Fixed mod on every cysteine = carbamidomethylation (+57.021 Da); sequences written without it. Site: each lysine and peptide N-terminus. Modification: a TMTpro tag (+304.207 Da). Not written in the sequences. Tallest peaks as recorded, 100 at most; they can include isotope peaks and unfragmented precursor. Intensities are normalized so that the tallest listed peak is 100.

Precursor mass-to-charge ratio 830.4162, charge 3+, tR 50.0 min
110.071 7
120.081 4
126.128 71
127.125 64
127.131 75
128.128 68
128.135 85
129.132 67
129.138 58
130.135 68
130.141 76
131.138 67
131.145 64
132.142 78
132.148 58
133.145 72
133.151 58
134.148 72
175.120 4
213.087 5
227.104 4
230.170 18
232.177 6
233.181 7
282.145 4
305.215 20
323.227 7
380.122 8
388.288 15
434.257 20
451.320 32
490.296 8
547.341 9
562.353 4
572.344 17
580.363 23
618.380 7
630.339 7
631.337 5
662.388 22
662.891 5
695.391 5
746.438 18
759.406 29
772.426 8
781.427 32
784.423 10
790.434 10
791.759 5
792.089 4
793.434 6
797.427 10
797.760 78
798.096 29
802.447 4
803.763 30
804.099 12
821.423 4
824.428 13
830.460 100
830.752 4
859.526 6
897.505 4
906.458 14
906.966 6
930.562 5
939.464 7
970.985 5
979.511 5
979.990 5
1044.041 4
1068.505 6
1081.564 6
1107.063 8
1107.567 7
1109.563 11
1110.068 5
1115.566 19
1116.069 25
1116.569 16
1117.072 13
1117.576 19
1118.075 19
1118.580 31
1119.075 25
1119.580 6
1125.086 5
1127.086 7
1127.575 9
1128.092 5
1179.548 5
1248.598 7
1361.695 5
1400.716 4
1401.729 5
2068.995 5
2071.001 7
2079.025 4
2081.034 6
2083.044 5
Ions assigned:
mz,ion
126.128,reporter
127.125,reporter
127.131,reporter
128.128,reporter
128.135,reporter
129.132,reporter
129.138,reporter
130.135,reporter
130.141,reporter
131.138,reporter
131.145,reporter
132.142,reporter
132.148,reporter
133.145,reporter
133.151,reporter
134.148,reporter
305.215,whole tag
434.257,b1
451.320,y1
547.341,b2
562.353,y2-H2O
572.344,b8++
580.363,y2
618.380,b3
662.388,b10-H3PO4++
662.891,b10-H3PO4++ isotope
695.391,y3
746.438,b4
784.423,b12-H3PO4++
797.760,parent-H3PO4+++
798.096,parent-H3PO4+++ isotope
824.428,y4
859.526,b5
906.458,b14-H3PO4++
906.966,b14-H3PO4++ isotope
930.562,b6
939.464,y5
970.985,b15-H3PO4++
979.511,y15-H3PO4++
1068.505,y6
1248.598,y8-H3PO4
Ranked matches:
#1 ELAQIAGRPT[Phospho]EDEDEK (prob. 0.99)
PTMs: phosphorylation on T10; Molecular formula: C90[13C]14H172N23[15N]4O40P; Theoretical neutral mass: 2488.2344 Da; Matched intensity: 69%; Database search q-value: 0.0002; From protein: Protein phosphatase 1G (PPM1G, O15355)

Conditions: Sample: Homo sapiens. Sample conditions: strain: HEC-50B; material: cells; time: 12 days culture; extract: phosphopeptides (Fe-NTA enrichment); mixed conditions: wild type and MAPK14 knockout, 2D monolayer and 3D spheroid; fraction: 3. The enzyme used for digestion was trypsin. Spectra were recorded on Orbitrap Exploris 480 using HCD fragmentation.